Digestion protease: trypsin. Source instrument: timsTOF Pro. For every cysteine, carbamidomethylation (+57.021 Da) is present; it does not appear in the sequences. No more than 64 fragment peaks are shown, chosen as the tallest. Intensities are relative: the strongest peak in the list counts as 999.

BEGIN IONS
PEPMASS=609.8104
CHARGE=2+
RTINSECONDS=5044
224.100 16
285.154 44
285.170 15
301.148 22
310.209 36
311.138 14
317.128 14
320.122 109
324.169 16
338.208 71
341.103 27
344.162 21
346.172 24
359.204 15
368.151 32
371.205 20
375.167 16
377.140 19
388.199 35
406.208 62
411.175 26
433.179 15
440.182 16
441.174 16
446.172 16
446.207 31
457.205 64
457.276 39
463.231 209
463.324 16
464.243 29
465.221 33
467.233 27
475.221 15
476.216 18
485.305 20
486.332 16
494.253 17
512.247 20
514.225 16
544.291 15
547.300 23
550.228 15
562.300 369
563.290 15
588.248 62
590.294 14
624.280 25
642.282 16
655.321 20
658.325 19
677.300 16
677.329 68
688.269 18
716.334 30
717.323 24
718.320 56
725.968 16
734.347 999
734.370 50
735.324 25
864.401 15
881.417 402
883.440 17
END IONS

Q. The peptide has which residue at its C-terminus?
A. The residue is lysine (K).

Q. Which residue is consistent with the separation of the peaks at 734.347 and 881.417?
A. The step is 147.070; phenylalanine (F) has residue mass 147.068 and matches it.

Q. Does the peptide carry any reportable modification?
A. Yes, it has cyclisation to pyroglutamate on the N-terminus.

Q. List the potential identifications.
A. {"(pyro)-QLLFGDVGQMK": "99%"}

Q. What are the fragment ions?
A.
y7: 734.347
y8: 881.417
y5: 562.300
y4: 463.231
internal FGD: 320.122
b3: 338.208
y6: 677.329
y3: 406.208
internal VGQ: 285.154
a3: 310.209
y3-H2O: 388.199
y4-NH3: 446.207
y7-H2O: 716.334
y7-NH3: 717.323
y8-NH3: 864.401
internal GQM: 317.128

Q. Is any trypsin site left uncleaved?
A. Missed sites: 0.

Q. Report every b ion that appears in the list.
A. b3.

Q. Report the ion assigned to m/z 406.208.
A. The peak at m/z 406.208 belongs to y3, i.e. the last 3 residues (QMK), charge 1+.

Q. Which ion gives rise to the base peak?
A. At m/z 734.347: y7, corresponding to the last 7 residues (GDVGQMK), charge 1+.